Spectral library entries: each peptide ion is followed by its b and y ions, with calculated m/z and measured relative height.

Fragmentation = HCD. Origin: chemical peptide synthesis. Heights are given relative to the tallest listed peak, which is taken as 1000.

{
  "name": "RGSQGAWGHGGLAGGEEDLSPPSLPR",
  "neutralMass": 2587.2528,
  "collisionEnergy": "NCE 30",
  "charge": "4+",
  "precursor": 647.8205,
  "m_z": [1235.60,1164.57,1051.48,994.46,981.54,961.94,937.44,923.46,918.42,866.51,861.88,805.39,804.37,800.38,753.43,743.36,739.85,675.33,666.39,646.82,641.63,618.31,582.79,569.34,557.28,526.24,497.73,486.24,472.29,469.22,377.22,333.70,285.17,272.17,175.12],
  "relInt": [24,22,13,25,12,85,77,27,122,32,1000,68,143,70,401,51,356,201,910,146,62,238,175,401,51,101,23,13,57,35,64,708,114,48,38],
  "assignment": ["b13+","b12+","b11+","b10+","y9+","b20++","b9+","y19++","b19++","y8+","b18++","b25+++","b17++","b8+","y7+","b7+","b16++","b15++","y6+","b14++","b20+++","b13++","b12++","y5+","b6+","b11++","b10++","b5+","y4+","b9++","y7++","y6++","y5++","y2+","y1+"]
}

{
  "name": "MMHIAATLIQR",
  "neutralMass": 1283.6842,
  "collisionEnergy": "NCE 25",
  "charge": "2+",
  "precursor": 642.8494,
  "m_z": [1022.61,885.55,772.47,701.43,655.31,630.39,584.27,577.33,513.23,511.81,416.26,400.15,303.18,175.12],
  "relInt": [83,511,964,369,126,139,217,128,372,1000,35,656,25,38],
  "assignment": ["y9+","y8+","y7+","y6+","b6+","y5+","b5+","y10++","b4+","y9++","y3+","b3+","y2+","y1+"]
}

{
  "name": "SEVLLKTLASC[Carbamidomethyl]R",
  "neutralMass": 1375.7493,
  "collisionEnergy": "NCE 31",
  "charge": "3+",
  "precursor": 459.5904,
  "m_z": [1061.61,948.53,835.45,771.46,707.35,645.37,606.30,580.84,542.32,531.31,493.22,478.29,474.77,429.23,422.18,418.23,335.15,316.15,247.11,217.08,175.12],
  "relInt": [16,193,366,67,1000,39,424,546,36,306,634,10,246,58,306,360,56,191,17,915,156],
  "assignment": ["y9+","y8+","y7+","b7+","y6+","y11++","y5+","y10++","b5+","y9++","y4+","b9++","y8++","b4+","y3+","y7++","y2+","b3+","y4++","b2+","y1+"]
}

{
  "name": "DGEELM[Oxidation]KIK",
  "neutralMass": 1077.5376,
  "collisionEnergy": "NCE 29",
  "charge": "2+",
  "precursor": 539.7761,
  "m_z": [932.44,906.50,819.36,777.45,691.26,648.41,544.22,535.33,482.26,453.75,431.14,410.18,389.23,388.29,324.71,302.10,260.20,173.06,147.11],
  "relInt": [177,54,70,310,56,267,63,212,1000,169,151,15,116,116,8,281,143,164,408],
  "assignment": ["b8+","y7+","b7+","y6+","b6+","y5+","b5+","y4+","y8++","y7++","b4+","b7++","y6++","y3+","y5++","b3+","y2+","b2+","y1+"]
}

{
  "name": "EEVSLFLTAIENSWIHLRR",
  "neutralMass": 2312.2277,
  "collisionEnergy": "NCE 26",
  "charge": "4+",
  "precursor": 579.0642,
  "m_z": [990.51,978.54,935.03,919.48,878.49,818.43,804.95,748.41,705.35,697.89,685.72,662.37,652.70,623.69,605.83,585.99,558.28,541.30,536.97,499.28,484.28,465.59,445.19,441.91,440.77,404.22,358.16,347.73,291.19,259.09,175.12],
  "relInt": [7,14,13,3,138,38,247,1000,159,685,10,718,10,17,508,30,61,174,32,97,30,29,8,70,14,4,17,6,2,52,15],
  "assignment": ["b9+","y16++","y15++","b8+","y14++","b7+","y13++","y12++","b6+","y11++","y17+++","y10++","y16+++","y15+++","y9++","y14+++","b5+","y8++","y13+++","y12+++","y7++","y11+++","b4+","y10+++","y6++","y9+++","b3+","y5++","y4++","b2+","y1+"]
}

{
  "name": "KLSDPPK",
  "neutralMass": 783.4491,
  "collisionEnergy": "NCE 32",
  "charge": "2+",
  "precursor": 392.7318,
  "m_z": [656.36,543.28,444.25,341.22,244.17,242.19,147.11],
  "relInt": [86,38,251,1000,476,38,187],
  "assignment": ["y6+","y5+","b4+","y3+","y2+","b2+","y1+"]
}

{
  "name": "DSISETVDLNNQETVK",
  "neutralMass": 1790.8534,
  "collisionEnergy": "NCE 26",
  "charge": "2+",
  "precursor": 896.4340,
  "m_z": [1476.72,1389.69,1316.60,1260.64,1159.60,1060.53,945.50,832.42,718.37,604.33,532.22,476.27,403.18,347.23,316.15,203.07,147.11],
  "relInt": [329,156,71,484,410,1000,268,426,139,72,123,81,111,151,129,73,85],
  "assignment": ["y13+","y12+","b12+","y11+","y10+","y9+","y8+","y7+","y6+","y5+","b5+","y4+","b4+","y3+","b3+","b2+","y1+"]
}

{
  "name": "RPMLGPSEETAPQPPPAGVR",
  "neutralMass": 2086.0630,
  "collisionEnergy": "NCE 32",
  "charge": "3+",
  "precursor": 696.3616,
  "m_z": [1394.67,1169.56,1098.52,997.48,918.52,868.43,693.40,596.35,549.77,499.30,459.76,434.72,347.21,298.68,175.12],
  "relInt": [76,569,132,86,588,162,1000,144,100,64,129,55,404,81,63],
  "assignment": ["b13+","b11+","b10+","b9+","y9+","b8+","y7+","y6+","b10++","y5+","y9++","b8++","y7++","y6++","y1+"]
}

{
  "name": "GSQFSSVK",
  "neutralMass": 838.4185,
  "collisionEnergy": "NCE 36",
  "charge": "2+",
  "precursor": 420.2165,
  "m_z": [695.37,567.31,420.25,333.21,246.18,147.11,145.06],
  "relInt": [94,711,834,523,457,1000,328],
  "assignment": ["y6+","y5+","y4+","y3+","y2+","y1+","b2+"]
}